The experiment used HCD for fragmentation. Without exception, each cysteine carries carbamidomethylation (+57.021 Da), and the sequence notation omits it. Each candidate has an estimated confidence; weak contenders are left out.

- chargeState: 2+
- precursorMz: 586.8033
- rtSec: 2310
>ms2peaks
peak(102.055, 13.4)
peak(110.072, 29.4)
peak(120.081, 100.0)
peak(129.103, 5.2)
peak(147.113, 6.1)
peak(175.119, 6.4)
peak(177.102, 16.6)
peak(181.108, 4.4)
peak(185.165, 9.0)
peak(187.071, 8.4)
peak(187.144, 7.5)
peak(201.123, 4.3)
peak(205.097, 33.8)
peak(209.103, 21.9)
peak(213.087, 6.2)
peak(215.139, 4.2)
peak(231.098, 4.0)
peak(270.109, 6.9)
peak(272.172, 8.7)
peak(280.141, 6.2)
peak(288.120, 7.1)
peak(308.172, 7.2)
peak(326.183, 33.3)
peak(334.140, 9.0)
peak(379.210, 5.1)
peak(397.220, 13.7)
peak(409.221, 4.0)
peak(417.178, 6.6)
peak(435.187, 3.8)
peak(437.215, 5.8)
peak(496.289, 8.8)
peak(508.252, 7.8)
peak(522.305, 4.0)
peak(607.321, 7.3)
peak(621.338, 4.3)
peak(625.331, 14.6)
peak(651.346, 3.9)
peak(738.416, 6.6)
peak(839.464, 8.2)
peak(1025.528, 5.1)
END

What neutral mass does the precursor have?
(m/z − 1.00728) × 2 = 1171.592 Da.

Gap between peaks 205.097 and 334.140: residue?
The difference is 129.043, which corresponds to glutamate (E), residue mass 129.043.

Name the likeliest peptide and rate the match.
FGETIEVAHAV, almost certain, 99%

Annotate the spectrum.
immonium E = 102.055, immonium H = 110.072, immonium F = 120.081, a2 = 177.102, internal AH-CO = 181.108, internal GE = 187.071, internal TI-CO = 187.144, b2 = 205.097, internal AH = 209.103, internal ET-H2O = 213.087, internal TI = 215.139, internal ET = 231.098, internal GET-H2O = 270.109, internal AHA = 280.141, internal GET = 288.120, y3-H2O = 308.172, y3 = 326.183, b3 = 334.140, y4-H2O = 379.210, y4 = 397.220, b4-H2O = 417.178, b4 = 435.187, internal EVAH = 437.215, y5 = 496.289, y6-H2O = 607.321, y6 = 625.331, y7 = 738.416, y8 = 839.464, y10 = 1025.528

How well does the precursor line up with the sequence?
The deviation from the calculated m/z of 586.8009 is +4.0 ppm.

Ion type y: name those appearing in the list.
y3, y4, y5, y6, y7, y8 and y10.

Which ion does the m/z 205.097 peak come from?
m/z 205.097: b2, the first 2 residues (FG), charge 1+.